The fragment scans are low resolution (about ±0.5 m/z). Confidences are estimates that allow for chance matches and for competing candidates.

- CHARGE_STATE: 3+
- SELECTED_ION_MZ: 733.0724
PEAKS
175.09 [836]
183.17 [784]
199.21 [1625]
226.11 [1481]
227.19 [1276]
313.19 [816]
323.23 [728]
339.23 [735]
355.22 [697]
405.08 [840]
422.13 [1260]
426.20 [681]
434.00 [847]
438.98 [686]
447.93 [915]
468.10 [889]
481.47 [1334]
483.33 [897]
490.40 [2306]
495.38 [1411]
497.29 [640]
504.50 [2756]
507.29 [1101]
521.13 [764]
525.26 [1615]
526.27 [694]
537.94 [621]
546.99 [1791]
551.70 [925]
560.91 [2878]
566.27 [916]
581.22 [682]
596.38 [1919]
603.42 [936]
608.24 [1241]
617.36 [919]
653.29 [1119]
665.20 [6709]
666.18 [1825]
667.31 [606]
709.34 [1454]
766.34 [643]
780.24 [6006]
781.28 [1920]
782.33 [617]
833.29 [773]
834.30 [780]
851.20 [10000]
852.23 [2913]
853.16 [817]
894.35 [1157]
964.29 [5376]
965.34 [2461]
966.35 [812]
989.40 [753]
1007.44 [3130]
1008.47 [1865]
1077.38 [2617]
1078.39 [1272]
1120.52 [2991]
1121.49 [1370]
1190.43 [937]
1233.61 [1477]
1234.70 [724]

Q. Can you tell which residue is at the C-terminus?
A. R, that is, arginine.

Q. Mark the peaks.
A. y1 = 175.09, b3 = 339.23, y3-NH3 = 405.08, y3 = 422.13, b10-H2O(2+) = 495.38, b10(2+) = 504.50, y4 = 521.13, b5 = 525.26, b5 13C = 526.27, b11-H2O(2+) = 551.70, b11(2+) = 560.91, y5 = 608.24, b12(2+) = 617.36, b6 = 653.29, y6 = 665.20, y6 13C = 666.18, b14(2+) = 709.34, y7 = 780.24, y7 13C = 781.28, y8-H2O = 833.29, y8-NH3 = 834.30, y8 = 851.20, y8 13C = 852.23, b9 = 894.35, y9 = 964.29, y9 13C = 965.34, b10-H2O = 989.40, b10 = 1007.44, b10 13C = 1008.47, y10 = 1077.38, y10 13C = 1078.39, b11 = 1120.52, b11 13C = 1121.49, y11 = 1190.43, b12 = 1233.61, b12 13C = 1234.70

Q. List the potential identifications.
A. LPQSVKPGSIILIADGSVSC[+57.0215]R 0.99

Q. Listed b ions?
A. b3, b5, b6, b9, b10, b11, b12 and b14.